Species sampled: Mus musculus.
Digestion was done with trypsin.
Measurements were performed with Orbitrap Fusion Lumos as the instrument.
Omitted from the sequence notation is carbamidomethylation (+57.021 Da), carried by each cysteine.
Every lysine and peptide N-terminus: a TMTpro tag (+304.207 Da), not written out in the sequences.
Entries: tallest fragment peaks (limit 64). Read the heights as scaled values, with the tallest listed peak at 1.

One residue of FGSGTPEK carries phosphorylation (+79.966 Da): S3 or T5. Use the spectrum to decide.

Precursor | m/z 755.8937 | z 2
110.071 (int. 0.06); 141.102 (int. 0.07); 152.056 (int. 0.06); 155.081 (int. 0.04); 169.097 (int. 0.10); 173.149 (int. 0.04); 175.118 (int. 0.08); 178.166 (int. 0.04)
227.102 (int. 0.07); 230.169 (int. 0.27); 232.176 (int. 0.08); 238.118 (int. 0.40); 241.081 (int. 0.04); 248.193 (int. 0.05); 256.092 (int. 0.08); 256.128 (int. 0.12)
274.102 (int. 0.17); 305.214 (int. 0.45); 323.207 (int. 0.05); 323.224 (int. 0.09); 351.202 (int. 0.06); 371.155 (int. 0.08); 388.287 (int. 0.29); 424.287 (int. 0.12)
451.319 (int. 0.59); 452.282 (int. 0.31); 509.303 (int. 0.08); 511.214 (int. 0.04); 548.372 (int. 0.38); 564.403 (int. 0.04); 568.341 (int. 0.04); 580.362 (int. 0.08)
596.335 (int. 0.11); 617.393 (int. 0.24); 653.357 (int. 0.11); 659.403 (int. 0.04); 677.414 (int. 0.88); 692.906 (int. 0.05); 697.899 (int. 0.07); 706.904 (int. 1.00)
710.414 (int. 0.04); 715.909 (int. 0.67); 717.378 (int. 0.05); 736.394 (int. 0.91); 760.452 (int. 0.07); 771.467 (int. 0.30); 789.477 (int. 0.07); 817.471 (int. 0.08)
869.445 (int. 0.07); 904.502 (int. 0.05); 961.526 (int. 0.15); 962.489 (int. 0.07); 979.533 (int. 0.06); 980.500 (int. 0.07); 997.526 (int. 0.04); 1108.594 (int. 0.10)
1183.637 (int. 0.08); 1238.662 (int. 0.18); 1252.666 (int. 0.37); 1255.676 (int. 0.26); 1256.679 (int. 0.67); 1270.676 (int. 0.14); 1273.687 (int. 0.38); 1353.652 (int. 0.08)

Putting the modification on T5 matches b3 at 596.335 and b4 at 653.357; putting it on S3 does not. The peptide is FGSGT[Phospho]PEK, with the modification on T5.

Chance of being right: 0.99
Ion assignments: precursor-98^2 706.904 | b5-98 736.394 | y3 677.414 | y1 451.319 | intact tag 305.214 | b1 452.282 | y7-98 961.526 | a1 424.287 | b3 596.335 | b4 653.357 | b2 509.303 | y2 580.362 | y5-98 817.471 | y4-98 760.452 | b7-98 962.489 | y6-98 904.502 | a3 568.341 | y3-18 659.403